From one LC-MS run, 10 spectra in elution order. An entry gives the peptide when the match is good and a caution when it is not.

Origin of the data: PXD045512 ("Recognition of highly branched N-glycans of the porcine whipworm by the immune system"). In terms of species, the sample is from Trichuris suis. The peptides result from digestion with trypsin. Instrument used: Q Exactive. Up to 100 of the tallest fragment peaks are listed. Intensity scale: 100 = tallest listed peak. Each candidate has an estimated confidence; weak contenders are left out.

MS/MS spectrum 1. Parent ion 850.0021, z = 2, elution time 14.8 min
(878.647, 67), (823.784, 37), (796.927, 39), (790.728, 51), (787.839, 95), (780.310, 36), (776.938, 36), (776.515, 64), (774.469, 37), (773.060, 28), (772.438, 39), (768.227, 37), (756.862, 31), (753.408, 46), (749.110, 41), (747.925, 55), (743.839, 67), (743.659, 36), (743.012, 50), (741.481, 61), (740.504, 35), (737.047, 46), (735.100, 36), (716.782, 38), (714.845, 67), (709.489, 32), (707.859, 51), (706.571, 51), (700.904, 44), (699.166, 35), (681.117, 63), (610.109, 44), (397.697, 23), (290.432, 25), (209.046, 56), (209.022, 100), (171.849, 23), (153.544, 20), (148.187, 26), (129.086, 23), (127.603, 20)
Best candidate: none found
Precursor neutral mass: 1697.990 Da

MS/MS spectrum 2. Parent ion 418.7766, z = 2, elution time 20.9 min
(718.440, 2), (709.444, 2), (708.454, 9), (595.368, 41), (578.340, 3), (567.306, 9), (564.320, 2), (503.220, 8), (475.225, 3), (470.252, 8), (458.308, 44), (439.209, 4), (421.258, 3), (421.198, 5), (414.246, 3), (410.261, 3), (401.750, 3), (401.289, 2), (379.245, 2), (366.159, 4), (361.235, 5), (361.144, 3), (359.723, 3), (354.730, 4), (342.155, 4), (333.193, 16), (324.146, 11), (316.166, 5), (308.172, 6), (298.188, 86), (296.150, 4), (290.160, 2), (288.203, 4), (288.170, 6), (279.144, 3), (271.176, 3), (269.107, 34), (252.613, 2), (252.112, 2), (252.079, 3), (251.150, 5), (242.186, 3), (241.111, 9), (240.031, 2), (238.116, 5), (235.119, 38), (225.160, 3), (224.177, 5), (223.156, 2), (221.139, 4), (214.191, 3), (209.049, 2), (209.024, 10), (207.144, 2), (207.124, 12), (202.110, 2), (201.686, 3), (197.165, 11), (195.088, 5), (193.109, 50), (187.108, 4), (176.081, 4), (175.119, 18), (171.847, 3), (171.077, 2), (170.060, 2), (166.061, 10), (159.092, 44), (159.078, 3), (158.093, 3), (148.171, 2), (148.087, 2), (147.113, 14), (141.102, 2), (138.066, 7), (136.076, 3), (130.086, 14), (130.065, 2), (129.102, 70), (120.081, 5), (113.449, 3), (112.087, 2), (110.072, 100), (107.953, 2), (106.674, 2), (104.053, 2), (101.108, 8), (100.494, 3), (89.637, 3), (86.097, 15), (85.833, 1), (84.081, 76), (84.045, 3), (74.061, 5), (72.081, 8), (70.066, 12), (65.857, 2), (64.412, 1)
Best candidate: HGILKLR
Match probability: 0.40
Precursor neutral mass: 835.539 Da
Fragment ions: y1 +R = 175.119 | y2 +L = 288.203 | b2 +HG = 195.088 | b3 +I = 308.172 | b4 +L = 421.258 | y1-NH3 = 158.093 | y2-NH3 = 271.176 | b3-H2O = 290.160 | precursor-NH3(2+) = 410.261 | immonium K-NH3 = 84.081 | immonium L/I = 86.097 | immonium K = 101.108 | immonium H = 110.072 | immonium R-NH3 = 112.087

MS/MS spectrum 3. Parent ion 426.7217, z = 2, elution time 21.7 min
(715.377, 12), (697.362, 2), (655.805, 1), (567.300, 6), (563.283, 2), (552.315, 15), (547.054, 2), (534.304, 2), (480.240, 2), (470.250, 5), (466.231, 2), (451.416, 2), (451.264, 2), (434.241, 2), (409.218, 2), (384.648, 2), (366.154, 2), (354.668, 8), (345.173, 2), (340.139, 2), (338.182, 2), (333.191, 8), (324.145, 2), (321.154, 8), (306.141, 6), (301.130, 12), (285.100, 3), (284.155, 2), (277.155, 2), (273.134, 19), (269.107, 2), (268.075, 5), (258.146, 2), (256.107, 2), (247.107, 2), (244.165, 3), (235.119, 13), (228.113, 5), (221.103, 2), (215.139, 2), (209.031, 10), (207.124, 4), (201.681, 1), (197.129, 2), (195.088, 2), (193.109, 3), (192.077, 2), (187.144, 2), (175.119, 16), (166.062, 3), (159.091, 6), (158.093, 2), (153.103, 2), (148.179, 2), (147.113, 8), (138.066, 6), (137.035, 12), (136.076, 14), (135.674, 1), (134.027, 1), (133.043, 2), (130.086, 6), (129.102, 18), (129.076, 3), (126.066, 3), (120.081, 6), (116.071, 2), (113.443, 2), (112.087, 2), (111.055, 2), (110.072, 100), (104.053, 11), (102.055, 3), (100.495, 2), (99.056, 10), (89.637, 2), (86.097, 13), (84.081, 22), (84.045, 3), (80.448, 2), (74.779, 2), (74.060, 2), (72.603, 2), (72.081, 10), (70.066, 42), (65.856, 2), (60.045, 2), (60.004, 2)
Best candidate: HPVDAWK
Match probability: 0.25
Precursor neutral mass: 851.429 Da
Fragment ions: y1 +K = 147.113 | y2 +W = 333.191 | y6 = 715.377 | b2 +HP = 235.119 | y1-H2O = 129.102 | y1-NH3 = 130.086 | y6-H2O = 697.362 | a2 = 207.124 | immonium P = 70.066 | immonium V = 72.081 | immonium K-NH3 = 84.081 | immonium H = 110.072 | immonium W = 159.091

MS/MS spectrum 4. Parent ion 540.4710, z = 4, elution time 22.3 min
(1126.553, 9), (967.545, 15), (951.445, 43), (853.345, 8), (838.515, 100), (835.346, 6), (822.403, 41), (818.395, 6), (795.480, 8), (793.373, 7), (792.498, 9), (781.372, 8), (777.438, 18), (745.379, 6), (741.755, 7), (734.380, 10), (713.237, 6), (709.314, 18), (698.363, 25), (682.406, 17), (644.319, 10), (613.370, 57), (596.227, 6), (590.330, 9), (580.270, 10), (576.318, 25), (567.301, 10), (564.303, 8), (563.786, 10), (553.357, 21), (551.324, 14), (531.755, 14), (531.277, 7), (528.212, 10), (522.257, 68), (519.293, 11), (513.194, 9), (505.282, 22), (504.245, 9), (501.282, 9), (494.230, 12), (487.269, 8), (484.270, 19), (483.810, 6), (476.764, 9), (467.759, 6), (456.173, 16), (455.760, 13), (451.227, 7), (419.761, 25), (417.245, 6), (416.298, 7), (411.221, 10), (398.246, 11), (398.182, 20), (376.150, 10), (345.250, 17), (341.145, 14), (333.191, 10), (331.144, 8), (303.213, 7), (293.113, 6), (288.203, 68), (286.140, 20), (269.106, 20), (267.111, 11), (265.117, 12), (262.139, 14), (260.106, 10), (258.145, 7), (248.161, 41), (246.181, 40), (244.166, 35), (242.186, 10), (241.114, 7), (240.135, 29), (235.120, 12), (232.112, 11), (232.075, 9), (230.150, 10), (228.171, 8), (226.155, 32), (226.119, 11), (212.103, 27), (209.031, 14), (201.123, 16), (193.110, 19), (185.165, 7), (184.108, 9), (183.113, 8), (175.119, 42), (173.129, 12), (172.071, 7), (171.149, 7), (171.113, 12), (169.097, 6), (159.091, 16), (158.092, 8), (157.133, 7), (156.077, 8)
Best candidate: none found
Precursor neutral mass: 2157.855 Da

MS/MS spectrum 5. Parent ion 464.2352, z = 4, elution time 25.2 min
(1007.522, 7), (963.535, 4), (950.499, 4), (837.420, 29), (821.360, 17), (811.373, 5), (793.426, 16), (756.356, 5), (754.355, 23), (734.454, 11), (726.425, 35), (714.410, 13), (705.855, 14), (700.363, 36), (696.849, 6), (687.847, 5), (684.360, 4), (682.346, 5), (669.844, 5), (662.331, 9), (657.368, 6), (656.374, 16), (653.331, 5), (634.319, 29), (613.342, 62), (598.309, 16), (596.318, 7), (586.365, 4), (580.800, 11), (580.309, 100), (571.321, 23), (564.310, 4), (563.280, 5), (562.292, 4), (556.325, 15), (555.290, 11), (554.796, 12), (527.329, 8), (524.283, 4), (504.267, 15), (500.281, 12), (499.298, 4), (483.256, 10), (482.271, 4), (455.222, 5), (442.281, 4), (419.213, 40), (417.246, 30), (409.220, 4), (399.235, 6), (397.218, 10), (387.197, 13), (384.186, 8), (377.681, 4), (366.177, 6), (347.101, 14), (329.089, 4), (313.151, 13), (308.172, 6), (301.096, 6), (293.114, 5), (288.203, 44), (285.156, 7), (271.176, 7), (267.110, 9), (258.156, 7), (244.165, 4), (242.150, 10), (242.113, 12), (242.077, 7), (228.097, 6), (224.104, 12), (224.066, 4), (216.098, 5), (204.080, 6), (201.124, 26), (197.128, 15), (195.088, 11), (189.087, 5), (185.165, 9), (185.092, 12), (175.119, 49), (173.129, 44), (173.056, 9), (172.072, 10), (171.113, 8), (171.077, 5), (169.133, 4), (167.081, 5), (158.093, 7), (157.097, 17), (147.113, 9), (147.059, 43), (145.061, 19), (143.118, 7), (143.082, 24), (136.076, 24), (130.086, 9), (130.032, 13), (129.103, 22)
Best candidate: no peptide assigned
Precursor neutral mass: 1852.912 Da

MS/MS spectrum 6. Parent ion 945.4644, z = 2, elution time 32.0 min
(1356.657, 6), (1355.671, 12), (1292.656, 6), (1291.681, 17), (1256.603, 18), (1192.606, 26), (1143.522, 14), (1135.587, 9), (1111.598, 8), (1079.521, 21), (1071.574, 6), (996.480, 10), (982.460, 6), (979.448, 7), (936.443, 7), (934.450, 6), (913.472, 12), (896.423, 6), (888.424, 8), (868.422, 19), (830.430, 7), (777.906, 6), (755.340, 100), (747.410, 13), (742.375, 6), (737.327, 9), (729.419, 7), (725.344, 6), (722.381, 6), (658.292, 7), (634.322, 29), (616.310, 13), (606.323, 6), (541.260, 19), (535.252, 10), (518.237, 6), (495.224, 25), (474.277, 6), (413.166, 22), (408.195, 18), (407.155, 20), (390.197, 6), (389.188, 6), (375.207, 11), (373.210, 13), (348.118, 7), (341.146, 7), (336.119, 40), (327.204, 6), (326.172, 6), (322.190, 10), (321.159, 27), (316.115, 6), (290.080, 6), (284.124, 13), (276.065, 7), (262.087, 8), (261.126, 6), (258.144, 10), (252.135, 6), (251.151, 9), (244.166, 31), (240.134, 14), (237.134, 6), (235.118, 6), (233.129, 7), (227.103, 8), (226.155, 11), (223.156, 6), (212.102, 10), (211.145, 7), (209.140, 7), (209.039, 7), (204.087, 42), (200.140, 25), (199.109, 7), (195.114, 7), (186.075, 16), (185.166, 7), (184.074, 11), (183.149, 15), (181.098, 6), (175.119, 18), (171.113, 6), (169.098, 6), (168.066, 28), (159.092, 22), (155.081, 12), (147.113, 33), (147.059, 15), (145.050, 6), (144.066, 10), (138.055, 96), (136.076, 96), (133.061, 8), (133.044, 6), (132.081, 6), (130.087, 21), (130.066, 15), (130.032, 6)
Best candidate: not identified
Precursor neutral mass: 1888.914 Da

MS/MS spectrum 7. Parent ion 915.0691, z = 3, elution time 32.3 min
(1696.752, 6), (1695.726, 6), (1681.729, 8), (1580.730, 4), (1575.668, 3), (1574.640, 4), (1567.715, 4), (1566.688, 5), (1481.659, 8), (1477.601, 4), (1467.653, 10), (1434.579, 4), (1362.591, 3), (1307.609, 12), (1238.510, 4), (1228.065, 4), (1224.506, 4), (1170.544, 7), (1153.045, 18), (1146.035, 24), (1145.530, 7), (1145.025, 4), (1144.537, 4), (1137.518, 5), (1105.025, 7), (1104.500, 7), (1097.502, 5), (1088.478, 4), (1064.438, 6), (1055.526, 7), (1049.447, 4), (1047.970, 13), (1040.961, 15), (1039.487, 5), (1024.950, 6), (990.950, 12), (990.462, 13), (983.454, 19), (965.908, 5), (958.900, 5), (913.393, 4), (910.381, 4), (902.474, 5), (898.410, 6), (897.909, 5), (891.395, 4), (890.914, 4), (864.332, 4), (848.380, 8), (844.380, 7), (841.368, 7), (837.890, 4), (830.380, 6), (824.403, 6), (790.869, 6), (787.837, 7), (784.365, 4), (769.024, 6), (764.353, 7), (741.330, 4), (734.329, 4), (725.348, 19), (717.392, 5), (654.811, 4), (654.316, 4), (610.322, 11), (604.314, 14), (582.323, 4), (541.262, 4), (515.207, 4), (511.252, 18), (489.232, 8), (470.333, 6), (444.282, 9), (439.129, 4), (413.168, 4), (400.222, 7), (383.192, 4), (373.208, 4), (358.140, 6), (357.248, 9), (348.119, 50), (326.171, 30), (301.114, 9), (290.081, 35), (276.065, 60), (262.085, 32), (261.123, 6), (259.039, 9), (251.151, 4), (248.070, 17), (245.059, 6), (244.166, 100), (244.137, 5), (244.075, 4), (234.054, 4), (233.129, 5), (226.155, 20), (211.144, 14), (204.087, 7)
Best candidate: unknown
Precursor neutral mass: 2742.185 Da

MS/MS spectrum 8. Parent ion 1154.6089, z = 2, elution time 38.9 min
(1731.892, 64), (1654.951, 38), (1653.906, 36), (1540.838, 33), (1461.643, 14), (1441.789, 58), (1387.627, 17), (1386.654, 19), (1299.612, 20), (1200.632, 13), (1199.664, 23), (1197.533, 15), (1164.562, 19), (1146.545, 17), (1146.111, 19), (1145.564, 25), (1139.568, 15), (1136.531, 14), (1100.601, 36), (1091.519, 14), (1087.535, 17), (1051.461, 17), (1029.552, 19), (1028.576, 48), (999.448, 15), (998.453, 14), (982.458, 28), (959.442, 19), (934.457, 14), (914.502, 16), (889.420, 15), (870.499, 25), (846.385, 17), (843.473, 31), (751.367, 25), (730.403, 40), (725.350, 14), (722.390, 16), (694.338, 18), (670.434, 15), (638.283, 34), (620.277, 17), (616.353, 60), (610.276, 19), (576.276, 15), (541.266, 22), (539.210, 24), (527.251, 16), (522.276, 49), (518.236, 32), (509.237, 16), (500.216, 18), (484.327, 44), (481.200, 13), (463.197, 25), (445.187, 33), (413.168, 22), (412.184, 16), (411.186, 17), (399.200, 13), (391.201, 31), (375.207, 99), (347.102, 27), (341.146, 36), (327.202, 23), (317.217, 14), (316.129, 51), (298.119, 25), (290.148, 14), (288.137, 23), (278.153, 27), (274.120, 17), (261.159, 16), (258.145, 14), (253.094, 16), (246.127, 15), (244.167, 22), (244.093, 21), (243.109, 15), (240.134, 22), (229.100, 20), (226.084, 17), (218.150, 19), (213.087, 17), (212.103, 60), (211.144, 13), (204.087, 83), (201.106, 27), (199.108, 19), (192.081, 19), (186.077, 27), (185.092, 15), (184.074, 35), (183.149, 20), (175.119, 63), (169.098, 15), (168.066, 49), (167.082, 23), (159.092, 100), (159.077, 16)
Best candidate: QTGPDGVLVNQVMVAESVPIVR
Match probability: 0.85
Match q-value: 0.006 | Species: Trichuris suis | Precursor neutral mass: 2307.203 Da | Order taken from the database: Q1-V7, N10-Q11, M13-V14, A15-E16, S17-V18, P19-V21
Fragment ions: y1 +R = 175.119 | y4 +PIV = 484.327 | y6 +SV = 670.434 | y8 +AE = 870.499 | y10 +MV = 1100.601 | y11 +V = 1199.664 | y13 +NQ = 1441.789 | y14 +V = 1540.838 | y15 +L = 1653.906 | b2-H2O = 212.103 | b2-NH3 = 213.087 | b5-H2O = 481.200 | b6-NH3 = 539.210 | b7-NH3 = 638.283 | b8-NH3 = 751.367 | precursor-NH3(2+) = 1146.111 | int. LVN = 327.202

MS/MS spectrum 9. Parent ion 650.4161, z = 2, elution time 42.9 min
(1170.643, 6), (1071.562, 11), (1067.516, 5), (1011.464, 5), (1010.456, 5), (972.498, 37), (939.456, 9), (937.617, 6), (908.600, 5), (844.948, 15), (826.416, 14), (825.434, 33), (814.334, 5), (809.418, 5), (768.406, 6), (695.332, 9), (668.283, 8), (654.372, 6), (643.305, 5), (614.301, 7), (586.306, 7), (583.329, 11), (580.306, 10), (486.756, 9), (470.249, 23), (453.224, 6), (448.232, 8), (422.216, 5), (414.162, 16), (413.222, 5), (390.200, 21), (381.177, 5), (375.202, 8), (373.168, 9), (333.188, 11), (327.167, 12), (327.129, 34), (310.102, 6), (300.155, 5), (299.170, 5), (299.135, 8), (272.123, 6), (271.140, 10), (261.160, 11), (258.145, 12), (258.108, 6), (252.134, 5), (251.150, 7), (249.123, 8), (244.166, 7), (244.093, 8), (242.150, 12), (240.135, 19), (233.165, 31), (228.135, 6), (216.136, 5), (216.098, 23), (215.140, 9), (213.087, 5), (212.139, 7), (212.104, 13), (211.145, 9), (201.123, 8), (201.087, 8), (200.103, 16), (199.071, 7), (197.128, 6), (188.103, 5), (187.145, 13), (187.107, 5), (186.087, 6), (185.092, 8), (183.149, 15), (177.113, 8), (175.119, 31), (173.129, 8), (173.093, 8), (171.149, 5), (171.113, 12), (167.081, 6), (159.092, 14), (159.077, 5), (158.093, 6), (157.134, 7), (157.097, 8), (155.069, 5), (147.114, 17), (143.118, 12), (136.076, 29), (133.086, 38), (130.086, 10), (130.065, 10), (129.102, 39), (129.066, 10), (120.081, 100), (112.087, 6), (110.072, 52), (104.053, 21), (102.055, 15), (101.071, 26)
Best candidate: none found
Precursor neutral mass: 1298.818 Da

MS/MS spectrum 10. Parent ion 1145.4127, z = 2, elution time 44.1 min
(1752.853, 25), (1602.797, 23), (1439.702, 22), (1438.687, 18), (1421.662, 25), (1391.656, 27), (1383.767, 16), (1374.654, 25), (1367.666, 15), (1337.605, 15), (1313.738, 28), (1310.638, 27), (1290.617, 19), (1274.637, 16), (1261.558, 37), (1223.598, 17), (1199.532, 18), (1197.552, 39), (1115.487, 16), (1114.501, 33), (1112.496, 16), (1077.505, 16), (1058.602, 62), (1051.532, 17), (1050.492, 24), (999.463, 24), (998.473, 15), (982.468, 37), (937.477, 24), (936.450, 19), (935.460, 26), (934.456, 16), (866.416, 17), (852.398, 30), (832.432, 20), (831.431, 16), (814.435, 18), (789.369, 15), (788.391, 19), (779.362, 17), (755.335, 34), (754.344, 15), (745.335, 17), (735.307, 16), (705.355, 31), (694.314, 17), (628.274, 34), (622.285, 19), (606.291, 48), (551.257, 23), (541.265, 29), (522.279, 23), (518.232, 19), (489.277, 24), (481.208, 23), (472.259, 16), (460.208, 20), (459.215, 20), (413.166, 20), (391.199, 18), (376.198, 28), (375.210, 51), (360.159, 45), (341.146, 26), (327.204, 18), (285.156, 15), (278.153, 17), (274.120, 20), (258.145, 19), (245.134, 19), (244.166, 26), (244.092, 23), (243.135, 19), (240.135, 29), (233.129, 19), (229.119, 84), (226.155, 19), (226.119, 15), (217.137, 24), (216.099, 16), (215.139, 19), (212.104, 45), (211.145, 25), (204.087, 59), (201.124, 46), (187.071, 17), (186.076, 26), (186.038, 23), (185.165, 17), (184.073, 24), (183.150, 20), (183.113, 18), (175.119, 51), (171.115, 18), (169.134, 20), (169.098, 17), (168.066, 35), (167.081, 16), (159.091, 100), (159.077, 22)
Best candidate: no confident match
Precursor neutral mass: 2288.811 Da